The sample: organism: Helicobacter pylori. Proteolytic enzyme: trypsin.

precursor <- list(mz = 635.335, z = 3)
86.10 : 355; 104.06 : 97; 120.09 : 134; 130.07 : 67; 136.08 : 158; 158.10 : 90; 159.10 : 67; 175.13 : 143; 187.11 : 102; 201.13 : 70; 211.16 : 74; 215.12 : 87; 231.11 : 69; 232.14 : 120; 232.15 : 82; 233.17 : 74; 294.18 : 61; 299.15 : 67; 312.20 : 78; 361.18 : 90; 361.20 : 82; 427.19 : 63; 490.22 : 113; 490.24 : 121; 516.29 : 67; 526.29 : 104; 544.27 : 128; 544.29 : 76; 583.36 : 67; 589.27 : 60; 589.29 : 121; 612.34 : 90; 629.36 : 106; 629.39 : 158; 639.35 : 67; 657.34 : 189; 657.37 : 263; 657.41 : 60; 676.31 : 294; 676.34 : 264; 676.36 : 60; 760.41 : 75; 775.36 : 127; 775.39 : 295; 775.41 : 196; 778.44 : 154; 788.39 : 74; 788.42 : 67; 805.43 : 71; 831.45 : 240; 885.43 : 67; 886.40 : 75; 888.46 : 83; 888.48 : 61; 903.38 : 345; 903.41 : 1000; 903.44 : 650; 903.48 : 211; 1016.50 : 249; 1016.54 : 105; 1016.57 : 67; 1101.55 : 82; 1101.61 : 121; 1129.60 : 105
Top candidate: RVNSSLMDLLVSVEEGR, probability 0.99
Theoretical neutral mass: 1902.9833 Da; Share of listed intensity explained: 31%; Protein: Outer membrane protein assembly factor BamA (bamA, O25369); Measured neutral mass: 1902.983 Da; Residues the ladder does not order: R1-S5, G16-R17
Fragment annotation: [(232.14, "y2"), (361.18, "y3"), (490.22, "y4"), (516.29, "a5"), (544.29, "b5"), (589.29, "y5"), (639.35, "b6-H2O"), (657.37, "b6"), (676.31, "y6"), (760.41, "a7"), (775.39, "y7"), (788.42, "b7"), (885.43, "b8-H2O"), (886.40, "b8-NH3"), (888.48, "y8"), (903.44, "b8"), (1016.54, "b9"), (1101.61, "a10"), (1129.60, "b10")]